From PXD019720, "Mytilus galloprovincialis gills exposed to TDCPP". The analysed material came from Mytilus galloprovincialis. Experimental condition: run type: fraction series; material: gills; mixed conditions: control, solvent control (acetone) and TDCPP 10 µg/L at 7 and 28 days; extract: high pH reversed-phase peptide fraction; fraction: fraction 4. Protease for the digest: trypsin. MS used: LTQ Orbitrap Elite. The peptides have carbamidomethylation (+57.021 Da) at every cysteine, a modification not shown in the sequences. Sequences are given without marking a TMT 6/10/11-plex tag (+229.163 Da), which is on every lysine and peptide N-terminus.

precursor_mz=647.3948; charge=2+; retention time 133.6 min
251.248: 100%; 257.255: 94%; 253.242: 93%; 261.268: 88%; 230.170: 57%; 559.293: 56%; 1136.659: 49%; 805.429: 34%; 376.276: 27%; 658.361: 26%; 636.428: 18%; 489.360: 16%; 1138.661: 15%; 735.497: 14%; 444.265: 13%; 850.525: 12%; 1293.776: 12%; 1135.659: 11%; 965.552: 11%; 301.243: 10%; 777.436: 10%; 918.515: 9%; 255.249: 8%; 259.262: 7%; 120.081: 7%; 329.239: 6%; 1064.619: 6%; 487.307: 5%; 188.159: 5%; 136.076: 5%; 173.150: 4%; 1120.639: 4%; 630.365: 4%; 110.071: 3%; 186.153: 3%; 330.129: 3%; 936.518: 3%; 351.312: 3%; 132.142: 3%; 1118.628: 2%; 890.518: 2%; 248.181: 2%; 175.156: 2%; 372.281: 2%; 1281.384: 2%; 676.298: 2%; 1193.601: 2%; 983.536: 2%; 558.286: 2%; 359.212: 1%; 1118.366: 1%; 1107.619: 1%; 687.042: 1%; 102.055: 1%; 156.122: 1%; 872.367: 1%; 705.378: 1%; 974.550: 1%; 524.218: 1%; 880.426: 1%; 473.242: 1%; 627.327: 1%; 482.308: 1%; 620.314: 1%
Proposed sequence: VDDVFIK (prob. 0.99)
Modifications: only the fixed ones | Backbone bonds with an ion: 6 of 6 | Precursor neutral mass: 1292.775 Da | Stretches of unproven order: none
Marked peaks: 120.08 [Imm-F] | 230.17 [intact tag] | 301.24 [a1] | 329.24 [b1] | 330.13 [int. DDV] | 376.28 [y1] | 444.27 [b2] | 489.36 [y2] | 559.29 [b3] | 630.37 [a4] | 636.43 [y3] | 658.36 [b4] | 735.50 [y4] | 777.44 [a5] | 805.43 [b5] | 850.53 [y5] | 890.52 [a6] | 918.52 [b6] | 965.55 [y6] | 1293.78 [prec]